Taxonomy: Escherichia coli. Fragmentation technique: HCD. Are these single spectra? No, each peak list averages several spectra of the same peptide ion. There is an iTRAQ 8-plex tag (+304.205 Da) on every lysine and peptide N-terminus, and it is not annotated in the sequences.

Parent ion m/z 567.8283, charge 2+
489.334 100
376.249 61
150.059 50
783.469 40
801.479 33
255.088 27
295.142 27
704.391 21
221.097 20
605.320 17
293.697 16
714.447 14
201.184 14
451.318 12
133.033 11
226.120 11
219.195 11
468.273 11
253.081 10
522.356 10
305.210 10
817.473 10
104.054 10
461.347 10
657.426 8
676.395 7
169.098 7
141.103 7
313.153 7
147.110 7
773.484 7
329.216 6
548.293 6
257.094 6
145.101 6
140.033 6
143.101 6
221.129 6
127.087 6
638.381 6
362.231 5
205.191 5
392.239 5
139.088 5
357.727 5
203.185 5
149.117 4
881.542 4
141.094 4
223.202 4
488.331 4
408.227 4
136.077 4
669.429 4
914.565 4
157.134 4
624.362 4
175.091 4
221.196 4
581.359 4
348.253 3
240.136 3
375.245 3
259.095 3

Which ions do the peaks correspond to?
150.059 (y1 +M), 221.097 (y2 +A), 376.249 (b1 +A), 489.334 (b2 +L), 657.426 (b4 +PA), 714.447 (b5 +G), 801.479 (b6 +S), 914.565 (b7 +L), 783.469 (b6-18), 348.253 (a1), 461.347 (a2), 773.484 (a6), 141.103 (internal PA-28), 169.098 (internal PA), 226.120 (internal PAG), 313.153 (internal PAGS), 104.054 (immonium M), 305.210 (whole tag)

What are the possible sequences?
ALPAGSLAM
Match confidence: high